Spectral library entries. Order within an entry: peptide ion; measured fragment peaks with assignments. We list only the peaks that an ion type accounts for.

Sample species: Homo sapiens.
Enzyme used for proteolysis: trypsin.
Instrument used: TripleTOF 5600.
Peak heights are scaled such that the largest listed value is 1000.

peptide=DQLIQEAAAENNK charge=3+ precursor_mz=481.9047
[
84.043,197 (Imm-E-H2O)
86.096,264 (Imm-L/I)
101.071,134 (Imm-Q)
147.114,137 (y1)
244.094,607 (b2)
261.151,132 (y2)
357.177,828 (b3)
375.197,200 (y3)
470.269,401 (b4)
476.224,271 (p-NH3+++)
504.242,351 (y4)
558.244,175 (y5-NH3)
575.269,541 (y5)
598.312,350 (b5)
646.323,1000 (y6)
717.343,309 (y7)
798.404,156 (b7)
846.401,319 (y8)
]
Confidence: 99%

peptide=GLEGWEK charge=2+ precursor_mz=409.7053
[
86.094,104 (Imm-L/I)
143.116,280 (a2)
147.111,42 (y1)
159.089,46 (Imm-W)
171.110,85 (b2)
243.134,19 (internal LE)
258.148,61 (y2-H2O)
276.161,78 (y2)
300.155,25 (b3)
316.145,20 (y5-NH3++)
381.202,19 (y6++)
400.698,20 (p-H2O++)
462.240,49 (y3)
519.260,269 (y4)
630.283,133 (y5-H2O)
648.303,1000 (y5)
]
Confidence: 99%

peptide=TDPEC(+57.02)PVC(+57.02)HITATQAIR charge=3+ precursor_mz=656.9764
[
110.072,396 (Imm-H)
217.084,282 (b2)
588.339,203 (y5)
659.373,419 (y6)
683.883,223 (y12++)
760.446,1000 (y7)
763.892,586 (y13++)
828.399,254 (y14++)
873.523,394 (y8)
876.945,449 (y15++)
1010.592,223 (y9)
1170.591,227 (y10)
]
Confidence: 99%